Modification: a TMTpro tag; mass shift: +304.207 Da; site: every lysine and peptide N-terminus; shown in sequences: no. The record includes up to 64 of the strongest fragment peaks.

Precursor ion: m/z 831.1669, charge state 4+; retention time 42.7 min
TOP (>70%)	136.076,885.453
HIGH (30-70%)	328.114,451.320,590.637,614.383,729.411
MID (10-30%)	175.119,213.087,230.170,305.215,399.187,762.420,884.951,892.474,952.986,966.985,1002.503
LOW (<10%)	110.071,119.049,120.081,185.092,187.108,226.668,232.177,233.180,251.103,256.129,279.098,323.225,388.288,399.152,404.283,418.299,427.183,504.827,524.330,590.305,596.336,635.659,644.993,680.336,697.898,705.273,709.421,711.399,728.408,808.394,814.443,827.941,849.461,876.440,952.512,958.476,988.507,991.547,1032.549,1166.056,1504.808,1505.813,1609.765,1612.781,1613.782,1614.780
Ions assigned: immonium Y 136.076, int. PD-CO 185.092, int. PD 213.087, int. DY-CO 251.103, int. DY 279.098, intact tag 305.215, int. PDD 328.114, int. APDD 399.152, int. PDDV 427.183, y1+ 451.320, b3++ 504.827, b9+++ 590.637, y2+ 614.383, b10+++ 644.993, b6++ 697.898, int. PDDVYD 705.273, y3-H2O+ 711.399, y3+ 729.411, b7++ 762.420, b8++ 827.941, b9-H2O++ 876.440, b9++ 885.453, y4+ 892.474, b10-NH3++ 958.476, b10++ 966.985, y5+ 991.547, b11++ 1002.503, b14++ 1166.056, b7-H2O+ 1505.813
First choice: KRDQEEEMDYAPDDVYDYK (near certain, 99%)
Modified residues: only the fixed ones | Chemical formula: C127[13C]21H224N28[15N]6O49S | Calculated mass: 3320.6329 Da | Bonds covered: 12 of 18 | From protein: RNA polymerase II-associated factor 1 homolog (PAF1, Q8N7H5) | Protein positions: 272-290 | Protein's organism: Homo sapiens | Residues whose order the peaks leave open: K1-D3, Q4-E6, P12-D14

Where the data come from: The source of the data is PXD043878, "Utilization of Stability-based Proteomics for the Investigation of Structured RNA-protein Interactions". Sample origin: Homo sapiens. The sample: strain: LNCaP; material: nuclear lysate. Digested with trypsin. MS/MS on Orbitrap Exploris 480, fragmentation by HCD.